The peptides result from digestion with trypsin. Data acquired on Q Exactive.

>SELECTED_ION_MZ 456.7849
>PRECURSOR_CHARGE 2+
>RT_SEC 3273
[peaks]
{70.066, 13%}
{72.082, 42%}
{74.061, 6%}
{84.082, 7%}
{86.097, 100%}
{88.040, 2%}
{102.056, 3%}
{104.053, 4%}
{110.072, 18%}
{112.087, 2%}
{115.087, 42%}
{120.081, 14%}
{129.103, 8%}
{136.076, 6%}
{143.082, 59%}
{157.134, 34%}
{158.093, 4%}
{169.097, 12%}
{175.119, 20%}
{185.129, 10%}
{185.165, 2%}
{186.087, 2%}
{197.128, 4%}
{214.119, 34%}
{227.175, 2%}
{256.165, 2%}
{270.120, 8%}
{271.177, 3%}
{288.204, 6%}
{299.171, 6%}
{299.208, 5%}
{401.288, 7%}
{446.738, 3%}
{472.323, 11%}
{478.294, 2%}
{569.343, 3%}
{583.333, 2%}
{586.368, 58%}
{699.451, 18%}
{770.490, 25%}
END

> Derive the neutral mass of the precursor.
In daltons, 911.555, from (m/z − 1.00728) × 2.

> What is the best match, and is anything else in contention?
AAAINALIR - 0.99

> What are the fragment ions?
y1 (175.12), y2 (288.20), y3 (401.29), y4 (472.32), y5 (586.37), y6 (699.45), y7 (770.49), b2 (143.08), b3 (214.12), y1-NH3 (158.09), y2-NH3 (271.18), y5-NH3 (569.34), a2 (115.09), AI-CO internal (157.13), AI internal (185.13), NA internal (186.09), LI internal (227.18), AAI internal (256.17), AIN internal (299.17), imm L/I (86.10), imm R-NH3 (112.09)

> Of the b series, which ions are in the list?
b2 and b3.

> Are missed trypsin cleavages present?
Zero missed sites.

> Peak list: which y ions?
y1, y2, y3, y4, y5, y6 and y7.

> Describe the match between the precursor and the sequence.
The m/z calculates to 456.7849, so the error is 0.0 ppm.